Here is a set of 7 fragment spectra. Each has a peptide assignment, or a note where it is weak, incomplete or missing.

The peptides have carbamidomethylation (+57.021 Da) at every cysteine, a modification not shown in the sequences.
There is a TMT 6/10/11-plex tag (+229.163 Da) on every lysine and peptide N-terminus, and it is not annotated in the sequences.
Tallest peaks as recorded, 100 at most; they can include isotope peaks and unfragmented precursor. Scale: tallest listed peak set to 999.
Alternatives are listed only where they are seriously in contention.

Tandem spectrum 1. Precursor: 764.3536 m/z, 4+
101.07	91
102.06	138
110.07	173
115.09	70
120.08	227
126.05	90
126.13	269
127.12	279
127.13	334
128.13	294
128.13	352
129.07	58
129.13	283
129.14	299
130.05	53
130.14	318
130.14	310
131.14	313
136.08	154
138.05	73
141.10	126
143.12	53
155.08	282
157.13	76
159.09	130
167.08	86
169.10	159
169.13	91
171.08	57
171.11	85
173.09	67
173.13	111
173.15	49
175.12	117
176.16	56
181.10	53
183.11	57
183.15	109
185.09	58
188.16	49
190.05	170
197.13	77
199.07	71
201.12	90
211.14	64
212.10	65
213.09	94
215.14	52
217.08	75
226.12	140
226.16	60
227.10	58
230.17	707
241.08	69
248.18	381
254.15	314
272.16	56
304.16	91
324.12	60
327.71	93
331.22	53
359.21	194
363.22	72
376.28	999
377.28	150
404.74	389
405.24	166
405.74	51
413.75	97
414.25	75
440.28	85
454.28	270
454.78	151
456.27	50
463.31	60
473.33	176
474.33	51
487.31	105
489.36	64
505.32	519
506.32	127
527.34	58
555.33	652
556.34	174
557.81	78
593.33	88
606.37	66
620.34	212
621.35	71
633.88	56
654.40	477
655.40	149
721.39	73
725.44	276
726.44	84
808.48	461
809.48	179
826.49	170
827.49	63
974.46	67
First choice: not identified

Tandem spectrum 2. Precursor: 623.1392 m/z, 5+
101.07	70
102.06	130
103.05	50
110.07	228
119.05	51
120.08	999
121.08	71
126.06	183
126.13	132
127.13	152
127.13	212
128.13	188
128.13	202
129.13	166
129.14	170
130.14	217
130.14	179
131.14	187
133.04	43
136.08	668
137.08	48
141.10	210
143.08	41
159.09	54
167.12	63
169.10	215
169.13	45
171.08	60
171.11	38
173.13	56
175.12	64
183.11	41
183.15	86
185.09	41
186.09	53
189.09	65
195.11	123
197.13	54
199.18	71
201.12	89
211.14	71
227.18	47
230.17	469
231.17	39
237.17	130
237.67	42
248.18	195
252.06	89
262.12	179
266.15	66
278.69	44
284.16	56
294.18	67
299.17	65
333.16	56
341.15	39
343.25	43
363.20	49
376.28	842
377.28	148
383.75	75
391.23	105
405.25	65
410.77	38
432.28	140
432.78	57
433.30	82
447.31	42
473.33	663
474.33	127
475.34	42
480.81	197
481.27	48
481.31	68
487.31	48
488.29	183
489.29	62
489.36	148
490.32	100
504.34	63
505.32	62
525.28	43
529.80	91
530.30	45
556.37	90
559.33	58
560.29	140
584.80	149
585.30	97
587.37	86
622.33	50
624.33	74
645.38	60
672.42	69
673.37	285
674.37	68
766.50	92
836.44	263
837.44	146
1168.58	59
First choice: unknown

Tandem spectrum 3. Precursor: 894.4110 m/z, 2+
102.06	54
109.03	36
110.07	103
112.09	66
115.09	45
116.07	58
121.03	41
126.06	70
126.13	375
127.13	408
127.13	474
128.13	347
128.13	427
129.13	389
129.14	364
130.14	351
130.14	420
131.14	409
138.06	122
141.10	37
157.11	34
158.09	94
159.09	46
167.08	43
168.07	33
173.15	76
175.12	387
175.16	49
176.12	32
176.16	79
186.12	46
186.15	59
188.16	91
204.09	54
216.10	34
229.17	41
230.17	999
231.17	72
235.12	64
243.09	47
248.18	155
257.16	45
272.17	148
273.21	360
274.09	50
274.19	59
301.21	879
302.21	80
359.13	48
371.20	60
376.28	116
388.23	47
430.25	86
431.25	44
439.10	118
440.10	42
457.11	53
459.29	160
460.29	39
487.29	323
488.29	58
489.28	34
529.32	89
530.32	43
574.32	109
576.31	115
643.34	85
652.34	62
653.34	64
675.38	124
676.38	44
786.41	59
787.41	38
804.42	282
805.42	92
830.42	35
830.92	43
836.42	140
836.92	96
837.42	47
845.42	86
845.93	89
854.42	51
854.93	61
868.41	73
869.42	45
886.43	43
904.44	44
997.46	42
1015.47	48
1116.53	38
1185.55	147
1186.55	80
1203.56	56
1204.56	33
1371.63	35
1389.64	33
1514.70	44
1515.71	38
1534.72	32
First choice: AWSS(ph)QDEVSTNVR
Assignment confidence: 0.98
Also possible: none
PTMs: phosphorylation on S4 | Theoretical neutral mass: 1786.8090 Da | Source protein: Pleckstrin homology domain-containing family G member 3 (PLEKHG3, A1L390)
Ion assignments:
mz,ion
102.06,imm. E
112.09,imm. R-17
126.13,reporter
127.13,reporter
127.13,reporter
128.13,reporter
128.13,reporter
129.13,reporter
129.14,reporter
130.14,reporter
130.14,reporter
131.14,reporter
157.11,y1-18
158.09,y1-17
159.09,imm. W
175.12,y1
176.12,y1 isotope
216.10,internal TN
230.17,cleaved tag
231.17,cleaved tag isotope
257.16,y2-17
273.21,a1
274.19,y2
301.21,b1
302.21,b1 isotope
371.20,y3-17
388.23,y3
459.29,a2
460.29,a2 isotope
487.29,b2
488.29,b2 isotope
489.28,y4
574.32,b3
576.31,y5
643.34,b4-98
675.38,y6
676.38,y6 isotope
786.41,y7-18
787.41,y7-18 isotope
804.42,y7
805.42,y7 isotope
845.42,parent-98^2
845.93,parent-98^2 isotope
886.43,b6-98
1015.47,b7-98
1116.53,y10-98
1203.56,y11-98
1204.56,y11-98 isotope
1389.64,y12-98

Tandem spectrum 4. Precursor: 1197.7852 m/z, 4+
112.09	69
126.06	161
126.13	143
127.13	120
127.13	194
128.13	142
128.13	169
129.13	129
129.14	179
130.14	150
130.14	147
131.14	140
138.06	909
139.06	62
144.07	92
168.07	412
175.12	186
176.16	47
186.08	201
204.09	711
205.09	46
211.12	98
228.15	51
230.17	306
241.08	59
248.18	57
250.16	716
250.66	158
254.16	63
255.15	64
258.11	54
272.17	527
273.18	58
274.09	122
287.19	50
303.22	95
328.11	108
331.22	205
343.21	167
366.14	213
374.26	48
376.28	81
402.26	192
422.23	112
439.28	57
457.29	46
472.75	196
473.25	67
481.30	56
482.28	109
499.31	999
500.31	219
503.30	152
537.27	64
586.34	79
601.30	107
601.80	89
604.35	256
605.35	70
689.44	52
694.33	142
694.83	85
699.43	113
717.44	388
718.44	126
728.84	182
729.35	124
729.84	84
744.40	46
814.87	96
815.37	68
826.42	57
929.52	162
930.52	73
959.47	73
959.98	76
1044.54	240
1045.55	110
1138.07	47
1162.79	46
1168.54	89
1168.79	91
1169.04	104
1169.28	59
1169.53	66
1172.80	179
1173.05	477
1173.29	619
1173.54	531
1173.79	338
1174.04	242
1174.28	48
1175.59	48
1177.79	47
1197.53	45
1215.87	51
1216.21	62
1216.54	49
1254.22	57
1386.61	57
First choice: TATTLPDDMITQREDAEGVAAEEEQEGDS(ph)GEQETGATDARPR with an M+2 precursor
Assignment confidence: 0.99
Also possible: none
PTMs: phosphorylation on S29 | Theoretical neutral mass: 4785.1035 Da | Source protein: DnaJ homolog subfamily C member 1 (DNAJC1, Q96KC8)
Ion assignments:
mz,ion
112.09,imm. R-17
126.13,reporter
127.13,reporter
127.13,reporter
128.13,reporter
128.13,reporter
129.13,reporter
129.14,reporter
130.14,reporter
130.14,reporter
131.14,reporter
175.12,y1
228.15,internal AR
230.17,cleaved tag
250.16,y4^2
250.66,y4^2 isotope
254.16,y2-18
255.15,y2-17
258.11,internal EQ
272.17,y2
273.18,y2 isotope
303.22,a1
328.11,internal PDD
331.22,b1
374.26,a2
402.26,b2
422.23,y8^2
472.75,y9^2
473.25,y9^2 isotope
481.30,y4-18
482.28,y4-17
499.31,y4
500.31,y4 isotope
503.30,b3
537.27,y10^2
586.34,b4-18
601.30,y11^2
601.80,y11^2 isotope
604.35,b4
605.35,b4 isotope
689.44,a5
694.33,y13^2
694.83,y13^2 isotope
699.43,b5-18
717.44,b5
718.44,b5 isotope
728.84,y14-98^2
729.35,y14-98^2 isotope
729.84,y14-98^2 2nd isotope
814.87,y16-98^2
815.37,y16-98^2 isotope
826.42,y8-17
929.52,b7
930.52,b7 isotope
959.47,b15^2
959.98,b15^2 isotope
1044.54,b8
1045.55,b8 isotope
1172.80,parent-98^4
1173.05,parent-98^4 isotope
1173.29,parent-98^4 2nd isotope
1173.54,parent-98^4 3rd isotope
1175.59,b9

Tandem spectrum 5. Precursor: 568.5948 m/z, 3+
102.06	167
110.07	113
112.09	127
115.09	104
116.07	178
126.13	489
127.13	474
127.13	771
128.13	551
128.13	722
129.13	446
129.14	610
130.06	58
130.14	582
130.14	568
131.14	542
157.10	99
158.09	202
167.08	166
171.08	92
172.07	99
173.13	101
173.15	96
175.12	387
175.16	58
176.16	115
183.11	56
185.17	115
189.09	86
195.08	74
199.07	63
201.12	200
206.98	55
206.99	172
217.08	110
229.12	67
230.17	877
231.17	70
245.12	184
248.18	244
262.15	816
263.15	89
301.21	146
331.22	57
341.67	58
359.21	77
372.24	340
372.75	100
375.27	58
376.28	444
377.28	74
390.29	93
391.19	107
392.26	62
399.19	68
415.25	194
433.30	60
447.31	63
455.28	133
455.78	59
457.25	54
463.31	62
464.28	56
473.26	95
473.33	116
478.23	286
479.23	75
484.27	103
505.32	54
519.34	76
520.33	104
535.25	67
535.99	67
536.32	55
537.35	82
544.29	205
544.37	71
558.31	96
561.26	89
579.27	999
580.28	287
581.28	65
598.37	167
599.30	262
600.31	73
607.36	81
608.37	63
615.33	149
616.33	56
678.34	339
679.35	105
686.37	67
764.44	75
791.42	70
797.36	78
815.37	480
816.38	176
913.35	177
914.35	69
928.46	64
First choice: ANS(ph)DTDLVTSESR
Assignment confidence: 0.95
Also possible: ANSDT(ph)DLVTSESR (0.05)
The doubt is over which residue is modified.
PTMs: phosphorylation on S3 | Theoretical neutral mass: 1702.7614 Da | Source protein: E3 ubiquitin-protein ligase HECW2 (HECW2, Q9P2P5)
Ion assignments (top candidate):
mz,ion
102.06,imm. E
112.09,imm. R-17
126.13,reporter
127.13,reporter
127.13,reporter
128.13,reporter
128.13,reporter
129.13,reporter
129.14,reporter
130.14,reporter
130.14,reporter
131.14,reporter
158.09,y1-17
175.12,y1
230.17,cleaved tag
231.17,cleaved tag isotope
245.12,y2-17
262.15,y2
263.15,y2 isotope
301.21,b1
391.19,y3
415.25,b2
478.23,y4
479.23,y4 isotope
484.27,b3-98
561.26,y5-18
579.27,y5
580.28,y5 isotope
581.28,y5 2nd isotope
599.30,b4-98
600.31,b4-98 isotope
678.34,y6
679.35,y6 isotope
791.42,y7
815.37,b6-98
816.38,b6-98 isotope
913.35,b6
914.35,b6 isotope
928.46,b7-98

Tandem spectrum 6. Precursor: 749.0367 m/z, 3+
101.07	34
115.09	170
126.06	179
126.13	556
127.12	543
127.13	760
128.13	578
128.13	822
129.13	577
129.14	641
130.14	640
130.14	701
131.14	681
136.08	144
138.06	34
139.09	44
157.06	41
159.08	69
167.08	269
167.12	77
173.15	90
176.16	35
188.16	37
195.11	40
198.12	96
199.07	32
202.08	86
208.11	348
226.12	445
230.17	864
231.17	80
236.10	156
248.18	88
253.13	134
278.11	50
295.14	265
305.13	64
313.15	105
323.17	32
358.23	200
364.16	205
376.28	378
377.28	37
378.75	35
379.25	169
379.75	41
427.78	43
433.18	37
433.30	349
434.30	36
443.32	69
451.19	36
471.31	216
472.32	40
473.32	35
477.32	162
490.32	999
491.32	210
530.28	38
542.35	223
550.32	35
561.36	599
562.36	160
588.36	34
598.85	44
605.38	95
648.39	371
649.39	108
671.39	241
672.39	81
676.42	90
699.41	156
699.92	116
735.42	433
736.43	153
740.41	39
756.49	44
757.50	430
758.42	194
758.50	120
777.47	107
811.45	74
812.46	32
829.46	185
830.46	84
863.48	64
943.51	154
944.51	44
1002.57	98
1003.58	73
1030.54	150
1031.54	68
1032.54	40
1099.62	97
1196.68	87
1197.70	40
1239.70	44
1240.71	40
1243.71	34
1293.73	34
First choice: unidentified

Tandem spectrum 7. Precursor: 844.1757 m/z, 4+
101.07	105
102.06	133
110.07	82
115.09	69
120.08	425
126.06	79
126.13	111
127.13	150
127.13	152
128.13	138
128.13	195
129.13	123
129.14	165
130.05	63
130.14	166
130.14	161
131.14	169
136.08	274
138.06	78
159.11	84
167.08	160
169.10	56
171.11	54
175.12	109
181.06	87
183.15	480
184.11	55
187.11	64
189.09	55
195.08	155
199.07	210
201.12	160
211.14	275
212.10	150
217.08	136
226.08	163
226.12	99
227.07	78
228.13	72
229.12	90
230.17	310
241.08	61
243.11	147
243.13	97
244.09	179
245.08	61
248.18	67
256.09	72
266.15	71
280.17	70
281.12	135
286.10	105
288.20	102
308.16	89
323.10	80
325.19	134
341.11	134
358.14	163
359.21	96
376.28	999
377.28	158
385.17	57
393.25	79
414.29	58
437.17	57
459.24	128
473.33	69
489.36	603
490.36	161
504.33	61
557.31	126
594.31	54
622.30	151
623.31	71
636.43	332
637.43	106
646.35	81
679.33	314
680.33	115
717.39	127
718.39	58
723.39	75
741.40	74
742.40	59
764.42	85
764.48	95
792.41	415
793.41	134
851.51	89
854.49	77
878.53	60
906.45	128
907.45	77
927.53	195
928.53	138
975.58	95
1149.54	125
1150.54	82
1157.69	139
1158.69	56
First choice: not identified

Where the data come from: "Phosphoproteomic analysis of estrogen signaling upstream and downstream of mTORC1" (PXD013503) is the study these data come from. Source organism: Homo sapiens. Which instrument? Q Exactive.